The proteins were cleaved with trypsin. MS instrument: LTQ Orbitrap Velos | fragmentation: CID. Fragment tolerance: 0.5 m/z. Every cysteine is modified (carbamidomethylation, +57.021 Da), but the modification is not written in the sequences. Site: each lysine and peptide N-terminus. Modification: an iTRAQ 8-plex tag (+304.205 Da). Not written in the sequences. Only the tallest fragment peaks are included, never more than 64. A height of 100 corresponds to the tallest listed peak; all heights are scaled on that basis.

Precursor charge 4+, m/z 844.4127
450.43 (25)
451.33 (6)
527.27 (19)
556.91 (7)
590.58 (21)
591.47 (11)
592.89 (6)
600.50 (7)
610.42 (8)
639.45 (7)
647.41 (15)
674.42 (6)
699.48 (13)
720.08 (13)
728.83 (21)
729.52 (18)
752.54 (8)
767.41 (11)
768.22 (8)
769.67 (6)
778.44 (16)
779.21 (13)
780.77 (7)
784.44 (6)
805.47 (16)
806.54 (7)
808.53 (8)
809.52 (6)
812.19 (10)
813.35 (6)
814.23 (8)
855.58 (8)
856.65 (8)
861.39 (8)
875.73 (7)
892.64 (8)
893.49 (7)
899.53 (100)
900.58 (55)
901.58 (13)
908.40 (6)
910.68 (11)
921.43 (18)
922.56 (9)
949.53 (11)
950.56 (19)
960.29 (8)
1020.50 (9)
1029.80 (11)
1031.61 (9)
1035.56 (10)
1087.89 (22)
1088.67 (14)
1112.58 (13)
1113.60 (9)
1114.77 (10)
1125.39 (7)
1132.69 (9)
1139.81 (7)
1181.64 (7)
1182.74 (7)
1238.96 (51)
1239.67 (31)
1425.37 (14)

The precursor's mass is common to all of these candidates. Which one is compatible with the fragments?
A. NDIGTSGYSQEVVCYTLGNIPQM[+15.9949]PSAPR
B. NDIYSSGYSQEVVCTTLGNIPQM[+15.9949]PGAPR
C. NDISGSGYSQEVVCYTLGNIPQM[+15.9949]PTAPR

Option A. Matched fragment ions of the b and y series: 15 for A, 2 for B and 2 for C.

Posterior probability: 99%
Annotated peaks: 450.43 (y8²⁺), 527.27 (y5), 647.41 (b3), 674.42 (y6), 699.48 (y13²⁺), 728.83 (b11²⁺), 778.44 (b12²⁺), 784.44 (y7-H2O), 805.47 (b5), 806.54 (b5 13C), 861.39 (y15²⁺), 892.64 (b6), 899.53 (y8), 900.58 (y8 13C), 910.68 (y16²⁺), 949.53 (b7), 960.29 (y17²⁺), 1112.58 (b8), 1113.60 (b8 13C), 1181.64 (b9-H2O), 1182.74 (b9-H2O 13C), 1238.96 (b20²⁺)